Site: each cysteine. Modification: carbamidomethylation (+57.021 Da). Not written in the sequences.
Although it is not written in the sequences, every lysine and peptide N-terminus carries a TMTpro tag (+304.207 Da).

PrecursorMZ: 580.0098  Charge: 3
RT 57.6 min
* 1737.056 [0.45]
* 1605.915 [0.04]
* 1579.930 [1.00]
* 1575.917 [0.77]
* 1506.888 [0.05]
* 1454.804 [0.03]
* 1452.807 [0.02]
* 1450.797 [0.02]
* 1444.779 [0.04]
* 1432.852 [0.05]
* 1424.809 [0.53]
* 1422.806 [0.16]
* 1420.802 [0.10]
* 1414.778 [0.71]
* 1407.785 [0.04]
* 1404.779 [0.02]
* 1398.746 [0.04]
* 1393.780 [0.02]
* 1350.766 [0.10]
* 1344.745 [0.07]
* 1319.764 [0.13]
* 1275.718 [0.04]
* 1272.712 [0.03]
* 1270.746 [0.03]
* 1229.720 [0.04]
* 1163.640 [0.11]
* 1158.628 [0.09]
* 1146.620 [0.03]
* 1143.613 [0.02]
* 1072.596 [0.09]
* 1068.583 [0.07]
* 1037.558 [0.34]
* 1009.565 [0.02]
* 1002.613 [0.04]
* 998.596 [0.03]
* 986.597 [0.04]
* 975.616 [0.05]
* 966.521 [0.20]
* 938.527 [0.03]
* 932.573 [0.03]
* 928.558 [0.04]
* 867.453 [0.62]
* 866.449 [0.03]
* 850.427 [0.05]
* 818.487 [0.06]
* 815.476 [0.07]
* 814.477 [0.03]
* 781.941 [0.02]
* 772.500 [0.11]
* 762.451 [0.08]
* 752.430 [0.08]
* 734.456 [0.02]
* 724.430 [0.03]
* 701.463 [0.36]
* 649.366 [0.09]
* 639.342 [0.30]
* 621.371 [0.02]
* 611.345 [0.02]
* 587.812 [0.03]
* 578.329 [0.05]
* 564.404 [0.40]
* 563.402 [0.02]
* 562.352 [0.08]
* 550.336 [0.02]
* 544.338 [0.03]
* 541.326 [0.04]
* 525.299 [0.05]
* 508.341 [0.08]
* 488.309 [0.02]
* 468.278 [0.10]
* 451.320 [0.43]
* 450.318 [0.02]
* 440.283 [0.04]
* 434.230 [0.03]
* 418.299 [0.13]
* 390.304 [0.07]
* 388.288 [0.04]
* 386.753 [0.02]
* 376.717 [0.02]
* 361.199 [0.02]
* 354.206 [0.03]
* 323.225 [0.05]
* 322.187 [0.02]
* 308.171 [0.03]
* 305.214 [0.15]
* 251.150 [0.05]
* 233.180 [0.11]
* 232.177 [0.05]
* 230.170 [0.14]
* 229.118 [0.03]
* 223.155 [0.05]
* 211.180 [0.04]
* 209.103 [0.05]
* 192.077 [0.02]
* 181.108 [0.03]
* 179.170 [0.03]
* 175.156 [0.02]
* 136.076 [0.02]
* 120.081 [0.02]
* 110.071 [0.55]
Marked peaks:
110.071 → immonium H
136.076 → immonium Y
305.214 → whole tag
308.171 → internal VAH
322.187 → internal AHL
386.753 → y4 2+
440.283 → a1
451.320 → y1
468.278 → b1
525.299 → b2
564.404 → y2
587.812 → b8 2+
611.345 → a3
639.342 → b3
701.463 → y3
724.430 → a4
752.430 → b4
772.500 → y4
850.427 → b5-NH3
867.453 → b5
938.527 → a6
966.521 → b6
986.597 → y6
1009.565 → a7
1037.558 → b7
1270.746 → y9
Sequences that fit:
1. YGNIDVAHLK 0.99
Modified residues: only the fixed ones
Theoretical neutral mass: 1737.0070 Da
Precursor error: +0.3 ppm
Bonds covered: 9 of 9
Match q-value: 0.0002
Precursor neutral mass: 1737.008 Da
Residues whose order the peaks leave open: none

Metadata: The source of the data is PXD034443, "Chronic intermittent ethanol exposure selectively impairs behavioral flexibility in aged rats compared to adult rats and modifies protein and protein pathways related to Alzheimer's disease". Species sampled: Rattus norvegicus. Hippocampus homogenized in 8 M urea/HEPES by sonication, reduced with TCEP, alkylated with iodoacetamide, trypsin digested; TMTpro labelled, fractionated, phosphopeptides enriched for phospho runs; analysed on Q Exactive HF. The sample: material: hippocampus; time: aged (70 weeks old at start); tmt mix: ethanol gavage and water gavage rats; fraction: 7. Proteolytic enzyme: trypsin. Tandem mass spectra were obtained on Q Exactive HF.